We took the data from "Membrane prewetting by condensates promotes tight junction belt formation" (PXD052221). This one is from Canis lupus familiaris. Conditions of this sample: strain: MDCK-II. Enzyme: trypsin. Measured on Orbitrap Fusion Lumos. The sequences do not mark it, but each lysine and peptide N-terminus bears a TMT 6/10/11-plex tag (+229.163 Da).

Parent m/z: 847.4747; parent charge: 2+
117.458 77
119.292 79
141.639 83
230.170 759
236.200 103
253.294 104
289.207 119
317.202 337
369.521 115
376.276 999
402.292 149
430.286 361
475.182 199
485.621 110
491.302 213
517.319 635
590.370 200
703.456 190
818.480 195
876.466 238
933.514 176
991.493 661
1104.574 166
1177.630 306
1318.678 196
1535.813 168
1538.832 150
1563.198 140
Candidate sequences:
1) SLSPFDDIVDK | near certain
Modified residues: only the fixed ones; Chemical formula: C71[13C]8H126N14[15N]2O24; Monoisotopic mass: 1692.9340 Da; Intensity explained: 84%; Bond coverage: 9 of 10; Neutral mass: 1692.935 Da; Order not fixed by the main ion series: P4-F5
Fragment ions: 376.276: y1; 491.302: y2; 590.370: y3; 703.456: y4; 818.480: y5; 933.514: y6; 1177.630: y8; 317.202: b1; 430.286: b2; 517.319: b3; 876.466: b6; 991.493: b7; 1104.574: b8; 1318.678: b10; 289.207: a1; 402.292: a2; 475.182: PFDD internal; 230.170: whole tag